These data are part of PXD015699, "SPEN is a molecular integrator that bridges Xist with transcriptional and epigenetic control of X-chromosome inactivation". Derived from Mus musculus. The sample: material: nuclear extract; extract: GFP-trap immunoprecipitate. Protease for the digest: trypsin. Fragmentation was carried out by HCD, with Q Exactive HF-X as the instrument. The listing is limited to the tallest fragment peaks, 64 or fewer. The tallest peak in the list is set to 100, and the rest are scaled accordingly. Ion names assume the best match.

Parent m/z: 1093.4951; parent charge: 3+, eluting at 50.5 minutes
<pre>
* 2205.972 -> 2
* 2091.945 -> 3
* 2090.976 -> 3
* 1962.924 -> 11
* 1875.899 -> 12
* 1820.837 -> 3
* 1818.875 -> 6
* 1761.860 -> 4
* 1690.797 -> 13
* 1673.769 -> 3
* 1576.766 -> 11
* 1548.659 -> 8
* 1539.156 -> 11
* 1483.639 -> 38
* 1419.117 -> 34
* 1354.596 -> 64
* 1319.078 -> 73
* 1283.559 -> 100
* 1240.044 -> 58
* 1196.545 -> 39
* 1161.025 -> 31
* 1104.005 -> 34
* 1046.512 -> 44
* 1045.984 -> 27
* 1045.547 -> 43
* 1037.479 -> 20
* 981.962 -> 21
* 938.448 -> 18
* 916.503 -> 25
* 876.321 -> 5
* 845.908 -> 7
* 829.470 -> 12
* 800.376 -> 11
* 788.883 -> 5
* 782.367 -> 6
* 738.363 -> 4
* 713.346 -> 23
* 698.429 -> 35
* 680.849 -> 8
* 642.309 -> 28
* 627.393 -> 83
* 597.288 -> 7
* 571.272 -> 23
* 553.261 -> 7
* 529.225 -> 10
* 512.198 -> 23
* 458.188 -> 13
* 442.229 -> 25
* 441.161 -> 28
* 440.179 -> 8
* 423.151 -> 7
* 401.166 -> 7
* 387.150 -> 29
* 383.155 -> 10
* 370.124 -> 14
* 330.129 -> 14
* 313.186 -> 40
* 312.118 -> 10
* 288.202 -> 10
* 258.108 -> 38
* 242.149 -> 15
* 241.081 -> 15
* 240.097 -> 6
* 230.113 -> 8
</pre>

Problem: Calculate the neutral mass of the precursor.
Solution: 3277.463 Da, obtained as 3 × (m/z − 1.00728).

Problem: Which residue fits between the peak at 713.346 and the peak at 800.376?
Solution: gap=87.030; residue=serine (S); residue mass=87.032

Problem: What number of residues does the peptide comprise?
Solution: A total of 32 residues.

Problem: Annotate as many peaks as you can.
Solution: 288.202 -> y2 +IR; 627.393 -> y5 +PNK; 698.429 -> y6 +A; 829.470 -> y7 +M; 916.503 -> y8 +S; 1045.547 -> y9 +E; 680.849 -> y12++ +SLD; 738.363 -> y13++ +D; 1576.766 -> y14 +T; 788.883 -> y14++; 1690.797 -> y15 +N; 845.908 -> y15++; 1761.860 -> y16 +A; 1818.875 -> y17 +G; 1875.899 -> y18 +G; 938.448 -> y18++; 1962.924 -> y19 +S; 981.962 -> y19++; 2090.976 -> y20 +Q; 1045.984 -> y20++; 2205.972 -> y21 +D; 1161.025 -> y22++ +D; 1196.545 -> y23++ +A; 1240.044 -> y24++ +S; 1283.559 -> y25++ +S; 1319.078 -> y26++ +A; 1354.596 -> y27++ +A; 1419.117 -> y28++ +E; 1483.639 -> y29++ +E; 313.186 -> b3 +ALQ; 442.229 -> b4 +E; 571.272 -> b5 +E; 642.309 -> b6 +A; 713.346 -> b7 +A; 800.376 -> b8 +S; 1673.769 -> y15-NH3; 1037.479 -> y20-NH3++; 1539.156 -> y30-NH3++; 553.261 -> b5-H2O; 782.367 -> b8-H2O; 230.113 -> int. AAS; 240.097 -> int. QE-H2O; 242.149 -> int. LQ; 258.108 -> int. QE; 312.118 -> int. EEA-H2O; 330.129 -> int. EEA; 387.150 -> int. QEE; 401.166 -> int. EEAA; 458.188 -> int. QEEA

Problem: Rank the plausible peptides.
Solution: ALQEEAASSADDQSGGANTDSLDESMAPNKIR (prob. 0.99)

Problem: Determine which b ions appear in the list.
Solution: b3, b4, b5, b6, b7 and b8.

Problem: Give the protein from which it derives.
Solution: Double-stranded RNA-specific adenosine deaminase (Adar, Q99MU3), residues 632 to 663.

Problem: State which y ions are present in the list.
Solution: y2, y5, y6, y7, y8, y9, y12, y13, y14, y15, y16, y17, y18, y19, y20, y21, y22, y23, y24, y25, y26, y27, y28 and y29.